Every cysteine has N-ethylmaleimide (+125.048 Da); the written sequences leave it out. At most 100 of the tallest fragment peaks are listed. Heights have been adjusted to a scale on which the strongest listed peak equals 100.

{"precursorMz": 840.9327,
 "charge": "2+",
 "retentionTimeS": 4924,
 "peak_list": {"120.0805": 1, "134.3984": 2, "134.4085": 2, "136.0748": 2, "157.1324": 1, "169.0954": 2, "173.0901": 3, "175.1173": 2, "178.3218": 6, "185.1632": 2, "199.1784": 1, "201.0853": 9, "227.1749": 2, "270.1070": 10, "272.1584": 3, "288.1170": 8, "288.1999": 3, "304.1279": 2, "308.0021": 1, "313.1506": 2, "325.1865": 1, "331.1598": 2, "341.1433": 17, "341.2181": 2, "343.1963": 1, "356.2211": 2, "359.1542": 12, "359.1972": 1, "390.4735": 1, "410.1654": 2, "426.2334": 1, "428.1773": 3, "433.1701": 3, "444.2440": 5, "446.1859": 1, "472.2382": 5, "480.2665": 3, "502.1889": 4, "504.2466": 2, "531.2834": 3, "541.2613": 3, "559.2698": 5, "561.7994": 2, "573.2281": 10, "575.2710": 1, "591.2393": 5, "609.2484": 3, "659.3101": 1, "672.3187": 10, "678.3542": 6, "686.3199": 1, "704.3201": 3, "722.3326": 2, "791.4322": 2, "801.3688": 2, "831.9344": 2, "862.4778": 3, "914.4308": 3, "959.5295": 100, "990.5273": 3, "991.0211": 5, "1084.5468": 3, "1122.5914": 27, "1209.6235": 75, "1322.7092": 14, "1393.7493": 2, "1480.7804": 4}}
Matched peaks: 175.12: y1+ +R | 288.20: y2+ +L | 531.28: y4+ +NE | 678.35: y5+ +F | 791.43: y6+ +L | 862.48: y7+ +A | 959.53: y8+ +P | 480.27: y8++ | 1122.59: y9+ +Y | 561.80: y9++ | 1209.62: y10+ +S | 1322.71: y11+ +I | 1393.75: y12+ +A | 1480.78: y13+ +S | 201.09: b2+ +AE | 288.12: b3+ +S | 359.15: b4+ +A | 472.24: b5+ +I | 559.27: b6+ +S | 722.33: b7+ +Y | 270.11: b3-H2O+ | 341.14: b4-H2O+ | 541.26: b6-H2O+ | 704.32: b7-H2O+ | 801.37: b8-H2O+ | 173.09: a2+ | 331.16: a4+ | 444.24: a5+ | 831.93: precursor-H2O++ | 169.10: internal PA | 272.16: internal SAI | 504.25: internal LFNE | 120.08: F immonium | 136.07: Y immonium
Call: AESAISYPALFNELR
Estimated confidence: 0.99
PTMs: none
Formula: C76H117N19O24
Monoisotopic mass: 1679.8519 Da
Error: -0.6 ppm
Backbone bonds with an ion: 12 of 14
Measured neutral mass: 1679.851 Da
Residues the ladder does not order: A1-E2, N12-E13

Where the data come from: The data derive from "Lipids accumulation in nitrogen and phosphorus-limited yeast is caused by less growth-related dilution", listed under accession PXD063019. The study covers Yarrowia lipolytica and Rhodotorula toruloides. Conditions of this sample: strain: IFO0880; material: cells; method: label-free data-dependent acquisition, Orbitrap Fusion Lumos. Cleavage enzyme: trypsin. Ion dissociation was performed by HCD.